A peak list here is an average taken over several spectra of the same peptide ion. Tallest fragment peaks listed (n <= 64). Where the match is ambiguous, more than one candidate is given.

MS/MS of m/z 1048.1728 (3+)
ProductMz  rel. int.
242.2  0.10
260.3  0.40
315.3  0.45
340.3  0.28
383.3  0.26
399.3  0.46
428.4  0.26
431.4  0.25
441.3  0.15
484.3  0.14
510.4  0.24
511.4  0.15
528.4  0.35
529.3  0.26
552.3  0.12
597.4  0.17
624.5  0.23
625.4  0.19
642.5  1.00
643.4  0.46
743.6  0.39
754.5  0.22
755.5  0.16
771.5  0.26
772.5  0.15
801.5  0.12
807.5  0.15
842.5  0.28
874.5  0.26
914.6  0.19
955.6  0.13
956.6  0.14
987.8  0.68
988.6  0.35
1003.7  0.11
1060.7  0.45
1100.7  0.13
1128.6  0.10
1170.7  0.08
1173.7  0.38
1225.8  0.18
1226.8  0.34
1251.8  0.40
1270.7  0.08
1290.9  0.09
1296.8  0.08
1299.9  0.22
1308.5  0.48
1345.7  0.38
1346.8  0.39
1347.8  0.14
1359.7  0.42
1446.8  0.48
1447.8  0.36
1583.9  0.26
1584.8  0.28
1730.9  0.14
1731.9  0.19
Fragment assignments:
mz,ion
260.3,y2
642.5,y6
743.6,y7
874.5,y8
1003.7,y9
1060.7,y10
1173.7,y11
1345.7,y13
1446.8,y14
1583.9,y15
1730.9,y16
987.8,y18++
1308.5,y24++
528.4,b5
771.5,b7
842.5,b8
955.6,b9
1226.8,b12
1299.9,b24++
242.2,y2-H2O
1270.7,y12-H2O
510.4,b5-H2O
754.5,b7-NH3
1290.9,b24-H2O++
399.3,a4
624.5,y6-H2O or b6-H2O
643.4,y6 13C
772.5,b7 13C
1346.8,y13 13C
1447.8,y14 13C
1584.8,y15 13C
ID: SPELTNEAIVDGWFHTGDIGEMTPDGILK [very high]
Formula: C139H212N34O47S; Calculated mass: 3141.4965 Da; Explained intensity: 65%; Bonds covered: 18 of 28

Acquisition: This one is from Zea mays. Fragmented by HCD. Fragment tolerance: 0.5 m/z.